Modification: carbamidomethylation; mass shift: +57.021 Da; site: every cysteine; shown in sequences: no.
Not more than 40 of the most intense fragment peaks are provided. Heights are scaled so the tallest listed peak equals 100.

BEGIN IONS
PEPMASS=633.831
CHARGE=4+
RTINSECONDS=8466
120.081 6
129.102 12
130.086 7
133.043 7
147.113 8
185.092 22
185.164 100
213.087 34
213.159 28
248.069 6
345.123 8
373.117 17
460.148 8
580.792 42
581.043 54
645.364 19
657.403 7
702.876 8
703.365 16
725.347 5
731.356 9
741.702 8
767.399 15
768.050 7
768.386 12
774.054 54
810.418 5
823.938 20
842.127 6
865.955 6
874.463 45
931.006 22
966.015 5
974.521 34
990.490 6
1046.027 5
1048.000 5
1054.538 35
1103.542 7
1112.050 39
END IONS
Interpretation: VIPDCSLTLEDFLRYRHQAAK [secure]
Elemental formula: C112H178N32O33S | Calculated mass: 2531.2955 Da | Cleavages seen: 11 of 20 | Protein: PHD finger protein 24 (PHF24, Q9UPV7) | Organism: Homo sapiens | Residues the ladder does not order: V1-I2, F12-A20
Peak assignments: y1 = 147.113, y10^2 = 645.364, y11^2 = 702.876, y12^2 = 767.399, y13^2 = 823.938, y14^2 = 874.463, y15^2 = 931.006, y16^2 = 974.521, y17^2 = 1054.538, y17^3 = 703.365, y18^2 = 1112.050, y18^3 = 741.702, y19^3 = 774.054, y19^4 = 580.792, b2 = 213.159, y1-H2O = 129.102, y1-NH3 = 130.086, y14-NH3^2 = 865.955, y16-NH3^2 = 966.015, y17-NH3^2 = 1046.027, y18-NH3^2 = 1103.542, a2 = 185.164, PD-CO internal = 185.092, PD internal = 213.087, CS internal = 248.069, PDC internal = 373.117, PDCS internal = 460.148, imm F = 120.081, imm C(cam) = 133.043, y19^4 M+1 = 581.043

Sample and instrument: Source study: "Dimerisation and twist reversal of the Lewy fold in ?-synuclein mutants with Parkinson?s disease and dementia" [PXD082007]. Organism of origin: Homo sapiens. Recorded for this sample: material: brain; extract: sarkosyl-insoluble fraction; method: label-free LC-MS/MS, Q Exactive Plus. Protein cleavage by trypsin. Method used for fragmentation: HCD.